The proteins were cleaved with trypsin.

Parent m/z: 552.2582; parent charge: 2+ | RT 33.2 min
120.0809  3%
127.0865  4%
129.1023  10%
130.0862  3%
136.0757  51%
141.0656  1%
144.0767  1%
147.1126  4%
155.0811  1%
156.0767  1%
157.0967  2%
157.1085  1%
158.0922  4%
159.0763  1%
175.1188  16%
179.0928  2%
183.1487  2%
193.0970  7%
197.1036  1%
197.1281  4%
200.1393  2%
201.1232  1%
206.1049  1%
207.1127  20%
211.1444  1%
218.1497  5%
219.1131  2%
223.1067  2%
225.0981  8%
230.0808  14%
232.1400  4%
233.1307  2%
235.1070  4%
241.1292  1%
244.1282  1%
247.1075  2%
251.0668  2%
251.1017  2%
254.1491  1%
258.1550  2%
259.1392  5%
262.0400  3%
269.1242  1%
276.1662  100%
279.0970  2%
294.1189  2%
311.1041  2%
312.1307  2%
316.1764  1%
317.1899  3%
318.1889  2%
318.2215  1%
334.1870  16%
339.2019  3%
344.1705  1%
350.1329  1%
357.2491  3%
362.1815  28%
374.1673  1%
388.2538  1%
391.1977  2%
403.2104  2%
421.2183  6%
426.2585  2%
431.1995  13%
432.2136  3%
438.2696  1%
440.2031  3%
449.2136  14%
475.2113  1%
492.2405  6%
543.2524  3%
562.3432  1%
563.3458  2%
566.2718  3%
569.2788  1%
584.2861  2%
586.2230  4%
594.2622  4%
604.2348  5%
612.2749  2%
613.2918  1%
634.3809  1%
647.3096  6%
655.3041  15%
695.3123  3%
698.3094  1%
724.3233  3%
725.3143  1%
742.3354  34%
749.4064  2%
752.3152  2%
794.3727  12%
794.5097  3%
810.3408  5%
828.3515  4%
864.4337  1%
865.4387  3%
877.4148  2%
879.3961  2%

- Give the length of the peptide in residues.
  Peptide length = 9 residues.

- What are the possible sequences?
  [Gln->pyro-Glu]-QLHSYTDTR - 0.99

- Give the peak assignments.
  175.1188	y1
276.1662	y2
391.1977	y3
492.2405	y4
655.3041	y5
742.3354	y6
879.3961	y7
440.2031	y7(2+)
362.1815	b3
449.2136	b4
612.2749	b5
828.3515	b7
157.1085	y1-H2O
158.0922	y1-NH3
258.1550	y2-H2O
259.1392	y2-NH3
374.1673	y3-NH3
475.2113	y4-NH3
724.3233	y6-H2O
725.3143	y6-NH3
207.1127	b2-H2O
344.1705	b3-H2O
431.1995	b4-H2O
594.2622	b5-H2O
695.3123	b6-H2O
810.3408	b7-H2O
197.1281	a2
334.1870	a3
421.2183	a4
584.2861	a5
543.2524	precursor-H2O(2+)
197.1036	HS-CO internal
223.1067	SY-CO internal
225.0981	HS internal
251.1017	SY internal
136.0757	Imm-Y